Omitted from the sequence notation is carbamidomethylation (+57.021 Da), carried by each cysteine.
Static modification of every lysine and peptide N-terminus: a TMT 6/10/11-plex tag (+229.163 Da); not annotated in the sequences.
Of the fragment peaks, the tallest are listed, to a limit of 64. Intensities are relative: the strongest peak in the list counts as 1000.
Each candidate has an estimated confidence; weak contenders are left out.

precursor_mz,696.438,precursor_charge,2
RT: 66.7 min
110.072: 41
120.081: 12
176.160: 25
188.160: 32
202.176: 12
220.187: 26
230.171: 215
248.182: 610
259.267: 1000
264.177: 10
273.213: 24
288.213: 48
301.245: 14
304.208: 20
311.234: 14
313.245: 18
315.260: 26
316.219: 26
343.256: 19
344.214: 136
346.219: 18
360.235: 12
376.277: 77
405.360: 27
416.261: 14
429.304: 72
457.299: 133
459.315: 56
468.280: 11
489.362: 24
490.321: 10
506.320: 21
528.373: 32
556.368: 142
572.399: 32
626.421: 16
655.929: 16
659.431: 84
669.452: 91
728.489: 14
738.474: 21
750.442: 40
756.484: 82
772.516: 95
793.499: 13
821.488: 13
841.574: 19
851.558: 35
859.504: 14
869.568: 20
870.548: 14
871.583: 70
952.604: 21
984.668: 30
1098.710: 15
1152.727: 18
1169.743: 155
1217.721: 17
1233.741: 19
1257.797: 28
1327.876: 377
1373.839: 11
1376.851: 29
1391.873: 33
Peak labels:
y_1 +K: 376.277
b_1 +N: 344.214
b_2 +I: 457.299
b_3 +V: 556.368
b_4 +L: 669.452
b_5 +S: 756.484
b_6 +L: 869.568
y_2-CH4SO: 459.315
y_3-CH4SO: 572.399
y_4-CH4SO: 659.431
y_5-CH4SO: 772.516
y_6-CH4SO: 871.583
y_7-CH4SO: 984.668
b_5-H2O: 738.474
b_6-H2O: 851.558
b_7-CH4SO: 952.604
a_1: 316.219
a_2: 429.304
a_3: 528.373
a_5: 728.489
a_6: 841.574
precursor: 1391.873
tag ion: 230.171
Assignment: NIVLSLM[Oxidation]K
Match confidence: 0.99
Other possibilities: nothing close
Elemental formula: C57[13C]8H116N12[15N]2O16S
Calculated monoisotopic mass: 1390.8624 Da
Intensity explained: 35%
Bonds covered: 7 of 7
Protein match: Penicillin-binding protein 1A/1B (ponA, P39793)
Residues: 253-260
Species: Bacillus subtilis
Residues whose order the peaks leave open: none

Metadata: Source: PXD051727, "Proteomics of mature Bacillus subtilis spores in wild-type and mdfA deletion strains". Source organism: Bacillus subtilis PY79. The sample: strain: PY79; material: mature spores; extract: high pH reversed-phase peptide fraction; fraction: 8. The proteins were cleaved with trypsin. Analysis was carried out on Orbitrap Fusion.